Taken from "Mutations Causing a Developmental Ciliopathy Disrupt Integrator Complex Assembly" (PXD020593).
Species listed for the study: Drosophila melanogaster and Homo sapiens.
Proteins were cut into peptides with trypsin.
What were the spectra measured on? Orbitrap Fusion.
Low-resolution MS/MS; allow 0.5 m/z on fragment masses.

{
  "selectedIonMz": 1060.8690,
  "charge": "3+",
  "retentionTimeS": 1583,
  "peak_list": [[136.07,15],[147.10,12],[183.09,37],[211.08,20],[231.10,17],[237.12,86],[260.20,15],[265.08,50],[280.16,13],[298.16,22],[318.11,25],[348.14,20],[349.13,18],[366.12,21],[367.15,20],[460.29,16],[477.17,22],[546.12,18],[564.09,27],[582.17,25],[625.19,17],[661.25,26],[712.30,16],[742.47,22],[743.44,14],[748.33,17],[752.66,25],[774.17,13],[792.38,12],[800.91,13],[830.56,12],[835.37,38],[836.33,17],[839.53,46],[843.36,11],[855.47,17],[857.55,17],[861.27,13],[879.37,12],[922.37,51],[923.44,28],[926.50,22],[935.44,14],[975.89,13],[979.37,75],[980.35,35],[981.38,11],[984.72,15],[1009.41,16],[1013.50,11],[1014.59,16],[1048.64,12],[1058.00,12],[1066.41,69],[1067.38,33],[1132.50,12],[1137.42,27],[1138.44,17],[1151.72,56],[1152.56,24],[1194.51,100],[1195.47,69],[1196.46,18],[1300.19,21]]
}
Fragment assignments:
- 147.10: y1 +K
- 260.20: y2 +L
- 460.29: y4 +SL
- 661.25: y6 +SN
- 748.33: y7 +S
- 835.37: y8 +S
- 922.37: y9 +S
- 979.37: y10 +G
- 1066.41: y11 +S
- 1137.42: y12 +A
- 1194.51: y13 +G
- 839.53: y18++
- 1151.72: y23++
- 1300.19: y26++ +PLS
- 265.08: b2 +TY
- 366.12: b3 +T
- 582.17: b5 +ES
- 879.37: b8 +PLS
- 800.91: b14++
- 857.55: b15++ +I
- 1058.00: b20++
- 348.14: b3-H2O
- 477.17: b4-H2O
- 564.09: b5-H2O
- 774.17: b7-H2O
- 861.27: b8-H2O
- 935.44: b17-H2O++
- 1013.50: b19-H2O++
- 237.12: a2
- 136.07: immonium Y
- 836.33: y8 M+1
- 923.44: y9 M+1
- 980.35: y10 M+1
- 1067.38: y11 M+1
- 1138.44: y12 M+1
- 1195.47: y13 M+1
Possible identities: {"TYTESPLSPERLEPISSVGASGSSSSNSLLK": "99%"}
Modified residues: none
Elemental formula: C135H222N36O52
Calculated mass: 3179.5834 Da
Bond coverage: 18 of 30
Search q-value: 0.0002
Organism: Drosophila melanogaster
Measured neutral mass: 3179.585 Da
Stretches of unproven order: T1-Y2, E4-S5, P6-S8, P9-E13, S16-V18, S26-N27, S28-L29